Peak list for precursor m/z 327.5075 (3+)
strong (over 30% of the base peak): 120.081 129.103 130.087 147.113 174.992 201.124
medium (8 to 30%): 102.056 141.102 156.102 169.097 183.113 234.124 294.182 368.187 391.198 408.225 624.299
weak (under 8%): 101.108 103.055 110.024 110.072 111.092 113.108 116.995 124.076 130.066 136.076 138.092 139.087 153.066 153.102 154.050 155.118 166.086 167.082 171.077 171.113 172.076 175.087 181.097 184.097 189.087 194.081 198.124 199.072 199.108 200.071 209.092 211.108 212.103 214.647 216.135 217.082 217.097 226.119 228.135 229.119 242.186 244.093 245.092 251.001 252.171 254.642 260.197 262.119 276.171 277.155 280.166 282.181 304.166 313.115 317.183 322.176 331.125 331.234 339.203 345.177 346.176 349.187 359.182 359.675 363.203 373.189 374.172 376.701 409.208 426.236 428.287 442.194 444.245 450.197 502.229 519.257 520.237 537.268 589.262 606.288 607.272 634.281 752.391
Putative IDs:
* DLKSENFK [99%]
Calculated monoisotopic mass: 979.4975 Da
Share of listed intensity explained: 57%
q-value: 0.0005
Order taken from the database: D1-L2
Fragment assignments:
imm K	101.108
imm E	102.056
imm F	120.081
y1-H2O	129.103
y1-NH3	130.087
y1	147.113
a2	201.124
b2-H2O	211.108
b2	229.119
y2-H2O	276.171
y2-NH3	277.155
y2	294.182
internal SEN-H2O	313.115
internal SEN	331.125
b3-H2O	339.203
internal KSE	345.177
y6-NH3^2	368.187
y6^2	376.701
y3-NH3	391.198
y3	408.225
b4-H2O	426.236
b4	444.245
y4-H2O	519.257
y4-NH3	520.237
y4	537.268
y5-H2O	606.288
y5-NH3	607.272
y5	624.299
y6	752.391

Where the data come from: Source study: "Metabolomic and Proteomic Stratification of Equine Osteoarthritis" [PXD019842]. This one is from Equus caballus. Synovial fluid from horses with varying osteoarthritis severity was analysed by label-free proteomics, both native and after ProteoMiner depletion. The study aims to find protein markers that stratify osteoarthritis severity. Sample conditions: material: synovial fluid; extract: native (no depletion). The protein sample was treated with trypsin for digestion. Instrument | Q Exactive.